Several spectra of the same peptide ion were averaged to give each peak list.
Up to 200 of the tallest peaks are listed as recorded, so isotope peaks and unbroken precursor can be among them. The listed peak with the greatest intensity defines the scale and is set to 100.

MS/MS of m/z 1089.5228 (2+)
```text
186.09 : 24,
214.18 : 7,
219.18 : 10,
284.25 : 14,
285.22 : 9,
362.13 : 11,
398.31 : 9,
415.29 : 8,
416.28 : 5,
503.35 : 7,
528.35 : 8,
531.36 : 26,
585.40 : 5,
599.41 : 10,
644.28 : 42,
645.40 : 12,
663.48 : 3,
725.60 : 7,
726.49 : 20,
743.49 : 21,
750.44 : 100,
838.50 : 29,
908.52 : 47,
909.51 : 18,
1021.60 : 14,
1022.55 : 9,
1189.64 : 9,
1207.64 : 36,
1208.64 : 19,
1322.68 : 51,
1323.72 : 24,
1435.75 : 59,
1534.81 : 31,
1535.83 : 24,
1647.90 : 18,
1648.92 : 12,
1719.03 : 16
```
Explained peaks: 750.44 = y6, 908.52 = y8, 1021.60 = y9, 1207.64 = y11, 1322.68 = y12, 1435.75 = y13, 1534.81 = y14, 1647.90 = y15, 1719.03 = y16, 531.36 = b5, 644.28 = b6, 743.49 = b7, 1189.64 = y11-H2O, 725.60 = b7-H2O, 726.49 = b7-NH3, 838.50 = b8-H2O, 219.18 = a2, 503.35 = a5, 645.40 = b6 isotope, 909.51 = y8 isotope, 1022.55 = y9 isotope, 1208.64 = y11 isotope, 1535.83 = y14 isotope, 1648.92 = y15 isotope
Best candidate: DMNVALVLDEGLASPGEEYR, secure, 99%
Modifications: none; Molecular formula: C93H148N24O34S; Theoretical neutral mass: 2177.0310 Da; Backbone bonds with an ion: 9 of 19

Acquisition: The sample was obtained from Zea mays. MS2 fragmentation method: HCD. Fragment tolerance: 0.5 m/z.